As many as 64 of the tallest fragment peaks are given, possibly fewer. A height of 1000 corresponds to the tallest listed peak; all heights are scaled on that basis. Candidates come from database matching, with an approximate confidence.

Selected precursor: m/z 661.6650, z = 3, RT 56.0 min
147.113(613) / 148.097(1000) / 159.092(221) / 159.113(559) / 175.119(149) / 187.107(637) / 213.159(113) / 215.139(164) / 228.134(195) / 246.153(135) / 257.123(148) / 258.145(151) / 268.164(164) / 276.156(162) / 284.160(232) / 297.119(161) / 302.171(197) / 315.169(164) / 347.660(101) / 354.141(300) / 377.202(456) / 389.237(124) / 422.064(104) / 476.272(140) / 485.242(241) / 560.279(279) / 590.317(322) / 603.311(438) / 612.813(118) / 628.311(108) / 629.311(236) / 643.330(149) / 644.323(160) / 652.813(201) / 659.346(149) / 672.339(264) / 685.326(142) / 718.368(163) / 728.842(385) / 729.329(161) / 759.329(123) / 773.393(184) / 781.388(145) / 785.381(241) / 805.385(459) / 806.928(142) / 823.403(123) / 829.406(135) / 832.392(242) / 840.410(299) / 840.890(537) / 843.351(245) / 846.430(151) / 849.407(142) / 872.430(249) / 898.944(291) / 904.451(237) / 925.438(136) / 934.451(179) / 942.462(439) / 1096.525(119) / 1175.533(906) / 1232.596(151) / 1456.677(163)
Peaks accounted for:
  147.113 y1
  159.113 a2
  187.107 b2
  228.134 int(VQ)
  257.123 int(QQ)
  258.145 y2-H2O
  268.164 b3-H2O
  276.156 y2
  315.169 int(SVQ)
  354.141 int(SHE)
  377.202 y3
  476.272 y4
  560.279 b10-H2O^2+
  590.317 y5
  685.326 y11^2+
  718.368 y6
  728.842 y12^2+
  785.381 y13^2+
  829.406 y7-NH3
  840.410 y14-H2O^2+
  840.890 y14-NH3^2+
  846.430 y7
  849.407 y14^2+
  898.944 y15^2+
  942.462 y16^2+
  1232.596 y10
  1456.677 y12
Rank 1: VSVQLSHEEQQQNVTEK, probability 99%
Modifications: none; Mass error: +1.3 ppm; Explained intensity: 47%; Backbone bonds with an ion: 14 of 16; Measured neutral mass: 1981.973 Da; Order not fixed by the main ion series: E8-Q10

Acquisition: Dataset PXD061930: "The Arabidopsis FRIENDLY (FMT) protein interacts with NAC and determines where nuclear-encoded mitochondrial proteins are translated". Sample source (organism): Arabidopsis thaliana. Sample conditions: material: seedlings; time: 8 days growth, 6 h biotin labelling; medium: liquid medium; extract: streptavidin-purified biotinylated proteins, on-bead trypsin digest. The digest was prepared with trypsin. The mass spectrometer used for acquisition was Q Exactive Plus.